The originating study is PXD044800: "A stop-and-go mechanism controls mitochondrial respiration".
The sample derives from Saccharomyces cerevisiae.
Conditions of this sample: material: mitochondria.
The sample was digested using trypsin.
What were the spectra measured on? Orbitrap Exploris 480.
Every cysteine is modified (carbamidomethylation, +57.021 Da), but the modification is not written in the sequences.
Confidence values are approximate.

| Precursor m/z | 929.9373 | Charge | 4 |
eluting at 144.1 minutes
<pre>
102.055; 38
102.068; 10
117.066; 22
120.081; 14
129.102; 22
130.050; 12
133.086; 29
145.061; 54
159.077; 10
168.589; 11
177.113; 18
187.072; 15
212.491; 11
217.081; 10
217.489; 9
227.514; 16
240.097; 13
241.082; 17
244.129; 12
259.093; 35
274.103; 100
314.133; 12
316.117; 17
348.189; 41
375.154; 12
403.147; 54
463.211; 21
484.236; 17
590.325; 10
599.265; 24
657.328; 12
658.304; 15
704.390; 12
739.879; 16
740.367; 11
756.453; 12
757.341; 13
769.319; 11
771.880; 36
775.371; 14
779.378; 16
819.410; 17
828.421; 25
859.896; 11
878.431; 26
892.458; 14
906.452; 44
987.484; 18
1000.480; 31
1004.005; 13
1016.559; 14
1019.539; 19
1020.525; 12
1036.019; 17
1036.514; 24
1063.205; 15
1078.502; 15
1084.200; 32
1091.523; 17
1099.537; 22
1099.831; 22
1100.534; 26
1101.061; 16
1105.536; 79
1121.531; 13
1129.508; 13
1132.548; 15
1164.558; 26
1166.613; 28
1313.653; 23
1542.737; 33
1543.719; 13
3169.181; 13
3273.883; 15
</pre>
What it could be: {"SGEEPSEAVDKM[Oxidation]IEQASEQITQM[Oxidation]FLSDKIDSNK": "high, 99%"}
Modifications: oxidation on M12 and oxidation on M23; Molecular formula: C154H250N40O62S2; Share of listed intensity explained: 65%; Source protein: Mitochondrial escape protein 2 (YME2, P32843); Organism: Saccharomyces cerevisiae
Fragment ions: 348.189: y3 | 463.211: y4 | 704.390: y6 | 819.410: y7 | 906.452: y8 | 1019.539: y9 | 1166.613: y10 | 1313.653: y11 | 657.328: y11²⁺ | 1542.737: y13 | 771.880: y13²⁺ | 828.421: y14²⁺ | 892.458: y15²⁺ | 1000.480: y17²⁺ | 1036.019: y18²⁺ | 1164.558: y20²⁺ | 1105.536: y29³⁺ | 145.061: b2 | 274.103: b3 | 403.147: b4 | 1129.508: b11 | 129.102: y1-H2O | 244.129: y2-NH3 | 739.879: y13-CH4SO²⁺ | 1004.005: y18-CH4SO²⁺ | 1091.523: y19-NH3²⁺ | 117.066: a2 | 375.154: a4 | 159.077: AS internal | 187.072: GE internal | 217.081: SE internal | 241.082: EE-H2O internal | 259.093: EE internal | 314.133: EPS internal | 316.117: GEE internal | 599.265: PSEAVD internal | 102.055: immonium E | 120.081: immonium F | 1036.514: y18²⁺ iso1